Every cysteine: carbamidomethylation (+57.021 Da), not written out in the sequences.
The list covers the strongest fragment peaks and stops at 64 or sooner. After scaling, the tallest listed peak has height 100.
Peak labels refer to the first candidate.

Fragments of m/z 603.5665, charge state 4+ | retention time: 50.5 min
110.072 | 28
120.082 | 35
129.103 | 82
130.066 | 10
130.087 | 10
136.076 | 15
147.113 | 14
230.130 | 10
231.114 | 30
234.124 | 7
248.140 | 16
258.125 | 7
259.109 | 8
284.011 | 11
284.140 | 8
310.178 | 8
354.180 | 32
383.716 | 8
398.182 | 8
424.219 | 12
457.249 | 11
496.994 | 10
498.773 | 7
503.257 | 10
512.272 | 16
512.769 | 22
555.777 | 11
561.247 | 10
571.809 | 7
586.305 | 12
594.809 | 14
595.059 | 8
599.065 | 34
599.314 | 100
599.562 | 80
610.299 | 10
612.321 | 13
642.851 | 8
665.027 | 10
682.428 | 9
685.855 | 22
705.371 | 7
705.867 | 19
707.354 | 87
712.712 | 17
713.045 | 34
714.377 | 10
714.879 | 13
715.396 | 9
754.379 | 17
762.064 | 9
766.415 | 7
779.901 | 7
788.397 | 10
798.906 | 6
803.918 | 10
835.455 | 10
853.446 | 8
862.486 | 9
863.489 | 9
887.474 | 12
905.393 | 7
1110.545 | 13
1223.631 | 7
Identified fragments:
m/z 147.113: y1
m/z 310.178: y2
m/z 424.219: y3
m/z 610.299: y4
m/z 707.354: y5
m/z 354.180: y5^2
m/z 835.455: y6
m/z 1110.545: y9
m/z 555.777: y9^2
m/z 1223.631: y10
m/z 612.321: y10^2
m/z 685.855: y11^2
m/z 754.379: y12^2
m/z 503.257: y12^3
m/z 803.918: y13^2
m/z 853.446: y14^2
m/z 712.712: y19^3
m/z 594.809: b11^2
m/z 129.103: y1-H2O
m/z 130.087: y1-NH3
m/z 258.125: b2-H2O
m/z 259.109: b2-NH3
m/z 788.397: b8-NH3
m/z 887.474: b9-NH3
m/z 512.272: b10-H2O^2
m/z 512.769: b10-NH3^2
m/z 586.305: b11-NH3^2
m/z 642.851: b12-NH3^2
m/z 714.377: b14-H2O^2
m/z 714.879: b14-NH3^2
m/z 779.901: b15-H2O^2
m/z 248.140: a2
m/z 599.065: prec-H2O^4
m/z 599.314: prec-NH3^4
m/z 284.140: internal PW
m/z 398.182: internal PWN
m/z 561.247: internal PWNY
m/z 110.072: immonium H
m/z 120.082: immonium F
m/z 136.076: immonium Y
m/z 599.562: prec-NH3^4 13C
m/z 713.045: y19^3 13C
Candidate sequences:
1. QFGSSAKVVHFLGSMKPWNYK, near certain
Mods: none; Cleavages seen: 13 of 20; Taxon: Homo sapiens; Precursor neutral mass: 2410.237 Da

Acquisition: The sample under study is from Homo sapiens. The peptides result from digestion with trypsin. Peptide fragmentation: HCD.